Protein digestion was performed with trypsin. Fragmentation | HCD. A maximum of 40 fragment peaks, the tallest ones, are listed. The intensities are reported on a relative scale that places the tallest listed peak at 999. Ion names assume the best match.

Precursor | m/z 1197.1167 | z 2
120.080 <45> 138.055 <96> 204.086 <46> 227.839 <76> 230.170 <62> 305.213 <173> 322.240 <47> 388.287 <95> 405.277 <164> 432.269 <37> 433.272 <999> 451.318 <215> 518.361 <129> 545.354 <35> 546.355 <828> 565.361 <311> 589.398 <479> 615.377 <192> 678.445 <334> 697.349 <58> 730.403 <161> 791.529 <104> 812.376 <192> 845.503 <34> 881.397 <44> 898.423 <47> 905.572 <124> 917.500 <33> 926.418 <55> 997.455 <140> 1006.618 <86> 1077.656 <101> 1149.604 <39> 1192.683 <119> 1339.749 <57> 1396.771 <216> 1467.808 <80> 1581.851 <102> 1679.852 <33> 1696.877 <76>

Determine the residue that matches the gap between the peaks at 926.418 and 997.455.
The distance between the peaks is 71.037, which fits the residue mass of alanine (A), 71.037.

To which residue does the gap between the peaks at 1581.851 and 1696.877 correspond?
Peak-to-peak difference 115.026; matches aspartate (D), residue mass 115.027.

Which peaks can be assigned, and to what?
y1 +K(+304.21) at 451.318, y2 +N at 565.361, y3 +L at 678.445, y4 +I at 791.529, y5 +N at 905.572, y6 +T at 1006.618, y7 +A at 1077.656, y8 +D at 1192.683, y9 +F at 1339.749, y10 +G at 1396.771, y11 +A at 1467.808, y12 +N at 1581.851, y13 +D at 1696.877, b1 +(+304.21)-Q at 433.272, b2 +L at 546.355, b3 +C(+47.98) at 697.349, b4 +D at 812.376, b5 +N at 926.418, b6 +A at 997.455, y13-NH3 at 1679.852, a1 at 405.277, a2 at 518.361, a5 at 898.423, imm. F at 120.080, whole tag at 305.213

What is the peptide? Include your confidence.
(+304.21)-QLC(+47.98)DNAGFDATNILNK(+304.21) 90%

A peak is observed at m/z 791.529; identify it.
At m/z 791.529: y4, corresponding to the last 4 residues (ILNK), charge 1+.

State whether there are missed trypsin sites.
Zero missed sites.

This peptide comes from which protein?
T-complex protein 1 subunit eta (CCT7, Q99832), residues 448 to 463.

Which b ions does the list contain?
b1, b2, b3, b4, b5 and b6.